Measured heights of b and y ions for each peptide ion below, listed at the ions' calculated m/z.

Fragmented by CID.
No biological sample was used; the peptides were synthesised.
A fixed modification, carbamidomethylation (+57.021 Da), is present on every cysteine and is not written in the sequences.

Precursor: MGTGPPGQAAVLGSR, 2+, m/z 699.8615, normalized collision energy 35
262.151 0.020 y2 / 319.172 0.100 y3 / 347.138 0.020 b4 / 432.257 0.200 y4 /
444.191 0.030 b5 / 478.270 0.020 y10^2 / 526.796 1.000 y11^2 / 531.325 0.080 y5 /
541.244 0.010 b6 / 555.307 0.330 y12^2 / 598.265 0.030 b7 / 602.362 0.090 y6 /
605.831 0.140 y13^2 / 634.341 0.080 y14^2 / 673.399 0.140 y7 / 726.324 0.030 b8 /
797.361 0.020 b9 / 801.458 0.050 y8 / 858.479 0.070 y9 / 868.398 0.030 b10 /
955.532 0.280 y10 / 967.467 0.060 b11 / 1052.585 0.210 y11 / 1080.551 0.060 b12 /
1109.606 0.060 y12 / 1137.572 0.010 b13 / 1224.604 0.010 b14

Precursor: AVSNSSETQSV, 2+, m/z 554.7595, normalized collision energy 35
205.118 0.197 y2 / 333.177 0.082 y3 / 372.188 0.082 b4 / 434.225 0.410 y4 /
459.220 0.295 b5 / 546.252 1.000 b6 / 563.267 0.049 y5 / 650.299 0.229 y6 /
675.294 0.459 b7 / 737.331 0.164 y7 / 776.342 0.115 b8 / 851.374 0.082 y8 /
904.401 0.524 b9 / 938.406 0.066 y9 / 991.433 0.279 b10

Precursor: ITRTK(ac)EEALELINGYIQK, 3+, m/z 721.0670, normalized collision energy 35
275.171 0.030 y2 / 276.163 0.010 y4^2 / 371.240 0.040 b3 / 386.222 0.020 b6^2 /
388.255 0.060 y3 / 450.743 0.010 b7^2 / 472.288 0.020 b4 / 474.779 0.030 y8^2 /
486.261 0.050 b8^2 / 539.301 1.000 y9^2 / 542.803 0.060 b9^2 / 551.319 0.130 y4 /
607.325 0.270 b10^2 / 608.340 0.340 y5 / 631.361 0.060 y11^2 / 642.393 0.060 b5 /
663.867 0.520 b11^2 / 760.404 0.020 y13^2 / 771.436 0.030 b6 / 777.430 0.240 b13^2 /
805.941 0.140 b14^2 / 835.467 0.180 y7 / 845.457 0.020 y14^2 / 887.473 0.150 b15^2 /
895.980 0.020 y15^2 / 900.479 0.040 b7 / 944.015 0.120 b16^2 / 948.551 0.070 y8 /
971.516 0.060 b8 / 974.031 0.020 y16^2 / 1008.044 0.290 b17^2 / 1024.555 0.010 y17^2 /
1077.594 0.040 y9 / 1084.600 0.040 b9 / 1213.642 0.030 b10 / 1326.726 0.010 b11

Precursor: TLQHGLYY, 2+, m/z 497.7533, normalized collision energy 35
182.081 0.430 y1 / 215.139 0.060 b2 / 269.143 0.020 b5^2 / 345.145 0.520 y2 /
407.216 0.150 b7^2 / 447.229 0.030 y7^2 / 480.257 0.130 b4 / 537.278 0.010 b5 /
650.362 0.610 b6 / 652.309 0.030 y5 / 780.367 0.160 y6 / 813.425 1.000 b7

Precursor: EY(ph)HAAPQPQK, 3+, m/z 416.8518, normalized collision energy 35
147.113 0.040 y1 / 186.616 0.020 y3^2 / 250.645 0.010 y4^2 / 255.573 0.010 b3^2 /
275.171 0.010 y2 / 291.091 0.080 b4^2 / 299.171 1.000 y5^2 / 326.610 0.210 b5^2 /
334.690 0.030 y6^2 / 370.208 0.020 y7^2 / 372.224 0.850 y3 / 373.080 0.160 b2 /
375.136 0.130 b6^2 / 438.738 0.120 y8^2 / 487.692 0.020 b8^2 / 500.283 0.040 y4 /
510.138 0.020 b3 / 551.721 0.030 b9^2 / 560.253 0.010 y9^2 / 581.176 0.020 b4 /
597.336 0.320 y5 / 652.213 0.210 b5 / 749.265 0.020 b6

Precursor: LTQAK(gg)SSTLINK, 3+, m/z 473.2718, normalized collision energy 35
147.113 0.040 y1 / 215.139 0.320 b2 / 244.166 0.090 y4^2 / 261.156 0.180 y2 /
294.689 0.080 y5^2 / 328.690 0.420 b5^2 / 338.205 0.090 y6^2 / 343.198 0.130 b3 /
372.206 0.240 b6^2 / 374.240 0.520 y3 / 381.721 0.100 y7^2 / 414.235 0.370 b4 /
415.722 0.480 b7^2 / 466.246 0.110 b8^2 / 487.324 0.410 y4 / 502.790 0.480 y8^2 /
522.788 0.300 b9^2 / 538.309 0.420 y9^2 / 579.330 0.080 b10^2 / 588.372 0.800 y5 /
602.338 1.000 y10^2 / 636.351 0.120 b11^2 / 652.862 0.530 y11^2 / 656.373 0.130 b5 /
675.404 0.290 y6 / 743.405 0.070 b6 / 762.436 0.370 y7 / 830.437 0.080 b7 /
931.484 0.020 b8